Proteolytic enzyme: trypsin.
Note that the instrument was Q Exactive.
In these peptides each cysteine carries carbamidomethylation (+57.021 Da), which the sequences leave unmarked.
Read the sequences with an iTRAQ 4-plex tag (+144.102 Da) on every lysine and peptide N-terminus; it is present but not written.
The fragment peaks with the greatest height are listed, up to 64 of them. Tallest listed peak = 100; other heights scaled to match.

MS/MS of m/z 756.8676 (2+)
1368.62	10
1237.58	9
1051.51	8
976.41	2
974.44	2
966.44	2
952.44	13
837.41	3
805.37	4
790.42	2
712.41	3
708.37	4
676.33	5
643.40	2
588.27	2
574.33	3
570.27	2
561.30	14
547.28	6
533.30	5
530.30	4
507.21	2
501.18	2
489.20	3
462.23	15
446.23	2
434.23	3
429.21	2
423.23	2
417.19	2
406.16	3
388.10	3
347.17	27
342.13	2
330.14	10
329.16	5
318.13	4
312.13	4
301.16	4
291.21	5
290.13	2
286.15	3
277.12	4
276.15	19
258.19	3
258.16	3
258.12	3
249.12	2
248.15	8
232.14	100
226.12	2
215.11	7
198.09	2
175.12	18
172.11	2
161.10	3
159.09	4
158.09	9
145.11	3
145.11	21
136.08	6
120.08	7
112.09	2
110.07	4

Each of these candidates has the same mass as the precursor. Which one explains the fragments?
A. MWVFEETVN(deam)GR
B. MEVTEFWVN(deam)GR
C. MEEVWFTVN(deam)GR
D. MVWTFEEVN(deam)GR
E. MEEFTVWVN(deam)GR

A, peptide MWVFEETVN(deam)GR. Matched b and y ions by option: 16 for A, 6 for B, 8 for C, 8 for D and 6 for E.

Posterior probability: 99%
Identified fragments:
  175.12 y1+
  232.14 y2+
  347.17 y3+
  446.23 y4+
  547.28 y5+
  676.33 y6+
  805.37 y7+
  952.44 y8+
  1051.51 y9+
  1237.58 y10+
  276.15 b1+
  462.23 b2+
  561.30 b3+
  708.37 b4+
  837.41 b5+
  966.44 b6+
  158.09 y1-NH3+
  215.11 y2-NH3+
  329.16 y3-H2O+
  330.14 y3-NH3+
  429.21 y4-NH3+
  248.15 a1+
  434.23 a2+
  533.30 a3+
  249.12 internal-FE-CO
  258.16 internal-WV-CO
  277.12 internal-FE
  286.15 internal-WV
  406.16 internal-FEE
  507.21 internal-FEET
  112.09 R-NH3 immonium
  120.08 F immonium
  159.09 W immonium
  145.11 tag ion